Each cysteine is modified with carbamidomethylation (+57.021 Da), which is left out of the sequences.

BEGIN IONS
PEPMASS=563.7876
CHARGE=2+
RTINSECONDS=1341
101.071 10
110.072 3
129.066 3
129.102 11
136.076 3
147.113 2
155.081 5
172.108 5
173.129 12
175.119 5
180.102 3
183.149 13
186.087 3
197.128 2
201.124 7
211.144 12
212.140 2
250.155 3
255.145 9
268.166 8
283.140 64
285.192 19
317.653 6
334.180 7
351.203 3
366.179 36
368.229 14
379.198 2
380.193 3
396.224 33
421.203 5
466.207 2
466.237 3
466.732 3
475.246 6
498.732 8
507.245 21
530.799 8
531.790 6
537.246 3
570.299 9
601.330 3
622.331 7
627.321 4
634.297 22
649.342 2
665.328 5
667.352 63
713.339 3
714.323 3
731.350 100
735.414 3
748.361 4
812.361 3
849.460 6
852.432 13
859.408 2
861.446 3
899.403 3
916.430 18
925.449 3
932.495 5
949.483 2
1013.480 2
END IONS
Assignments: 175.119 [y1 +R], 466.207 [y4 +SM[Oxidation]G], 537.246 [y5 +A], 634.297 [y6 +P], 317.653 [y6 2+], 731.350 [y7 +P], 366.179 [y7 2+], 859.408 [y8 +Q], 916.430 [y9 +G], 1013.480 [y10 +P], 507.245 [y10 2+], 211.144 [b2 +LP], 268.166 [b3 +G], 396.224 [b4 +Q], 570.299 [y6-CH4SO], 667.352 [y7-CH4SO], 713.339 [y7-H2O], 714.323 [y7-NH3], 334.180 [y7-CH4SO 2+], 421.203 [y8-H2O 2+], 852.432 [y9-CH4SO], 899.403 [y9-NH3], 949.483 [y10-CH4SO], 475.246 [y10-CH4SO 2+], 498.732 [y10-NH3 2+], 250.155 [b3-H2O], 379.198 [b4-NH3], 183.149 [a2], 368.229 [a4], 531.790 [parent-CH4SO 2+], 155.081 [int(PG)], 186.087 [int(GQ)], 283.140 [int(PGQ)], 380.193 [int(PGQP)], 101.071 [immonium Q]
Suggested sequence: LPGQPPASM[Oxidation]GR
Match confidence: 99%
Mods: oxidation on M9
Formula: C47H79N15O15S
Monoisotopic mass: 1125.5601 Da
Share of listed intensity explained: 78%
From protein: Rab GDP dissociation inhibitor beta (Gdi2, Q61598)
Location: 58-68
Residues whose order the peaks leave open: S8-G10

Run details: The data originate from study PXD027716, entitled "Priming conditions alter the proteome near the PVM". This one is from Mus musculus. Conditions of this sample: strain: T. gondii ME49 expressing GFP and luciferase; material: bone marrow-derived dendritic cells; treatment: Toxoplasma gondii infection; time: 2 h post-infection. Protease used: trypsin. Which instrument and fragmentation? Q Exactive HF and HCD.